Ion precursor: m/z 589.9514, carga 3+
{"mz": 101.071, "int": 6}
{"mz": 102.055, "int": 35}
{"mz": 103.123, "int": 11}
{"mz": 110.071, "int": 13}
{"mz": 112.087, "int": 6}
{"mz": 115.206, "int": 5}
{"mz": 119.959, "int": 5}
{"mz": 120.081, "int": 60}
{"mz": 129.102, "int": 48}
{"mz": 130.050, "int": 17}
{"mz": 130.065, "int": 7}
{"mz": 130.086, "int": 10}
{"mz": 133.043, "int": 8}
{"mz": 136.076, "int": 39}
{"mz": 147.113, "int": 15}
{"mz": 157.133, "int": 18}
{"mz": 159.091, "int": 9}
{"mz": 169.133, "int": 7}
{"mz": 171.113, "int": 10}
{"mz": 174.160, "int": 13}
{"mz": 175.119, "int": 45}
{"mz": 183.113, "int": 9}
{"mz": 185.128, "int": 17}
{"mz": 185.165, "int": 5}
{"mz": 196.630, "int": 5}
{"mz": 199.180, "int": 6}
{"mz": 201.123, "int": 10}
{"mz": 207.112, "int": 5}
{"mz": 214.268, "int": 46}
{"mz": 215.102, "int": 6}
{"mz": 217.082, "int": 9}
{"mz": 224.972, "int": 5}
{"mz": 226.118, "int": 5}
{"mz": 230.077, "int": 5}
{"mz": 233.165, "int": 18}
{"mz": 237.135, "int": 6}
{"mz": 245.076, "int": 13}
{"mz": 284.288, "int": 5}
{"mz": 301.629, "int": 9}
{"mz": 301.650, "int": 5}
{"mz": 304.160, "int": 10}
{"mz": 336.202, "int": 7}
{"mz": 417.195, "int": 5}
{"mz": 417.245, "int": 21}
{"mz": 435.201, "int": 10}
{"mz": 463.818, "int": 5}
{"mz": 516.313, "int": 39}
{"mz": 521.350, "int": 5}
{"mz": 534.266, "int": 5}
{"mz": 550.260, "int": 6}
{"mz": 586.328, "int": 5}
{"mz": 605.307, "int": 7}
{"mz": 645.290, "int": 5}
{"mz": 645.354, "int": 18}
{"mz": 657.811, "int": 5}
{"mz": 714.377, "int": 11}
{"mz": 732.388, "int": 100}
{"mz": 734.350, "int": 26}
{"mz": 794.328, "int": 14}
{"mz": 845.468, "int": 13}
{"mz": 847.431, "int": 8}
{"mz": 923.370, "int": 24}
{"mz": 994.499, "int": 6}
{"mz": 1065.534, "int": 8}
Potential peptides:
  KNSGYEDELSEVLER (prob. 0.99)
Modified residues: none; Chemical formula: C74H118N20O30; Error: +0.1 ppm; Explained intensity: 41%; Backbone bonds with an ion: 9 of 14; Measured neutral mass: 1766.832 Da
Interpreted peaks: imm E = 102.055, imm R-NH3 = 112.087, imm Y = 136.076, y_1 = 175.119, b_2-NH3 = 226.118, y_2 = 304.160, y_3 = 417.245, y_4 = 516.313, b_5 = 550.260, y_5 = 645.354, y_6-H2O = 714.377, y_6 = 732.388, b_7 = 794.328, y_7 = 845.468, b_8 = 923.370

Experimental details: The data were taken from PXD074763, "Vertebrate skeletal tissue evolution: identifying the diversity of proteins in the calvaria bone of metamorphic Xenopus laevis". Sample source (organism): Xenopus laevis. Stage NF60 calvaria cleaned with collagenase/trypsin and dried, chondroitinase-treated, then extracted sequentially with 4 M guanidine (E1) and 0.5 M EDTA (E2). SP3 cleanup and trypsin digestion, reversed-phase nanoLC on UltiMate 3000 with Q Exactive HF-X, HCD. Sample details: material: calvaria bone (frontoparietal); time: stage NF60 (metamorphic tadpole). The proteins had been digested by trypsin. The mass spectrometer used for acquisition was Q Exactive HF-X. Charge deconvolution was applied to those fragments whose charge was readable.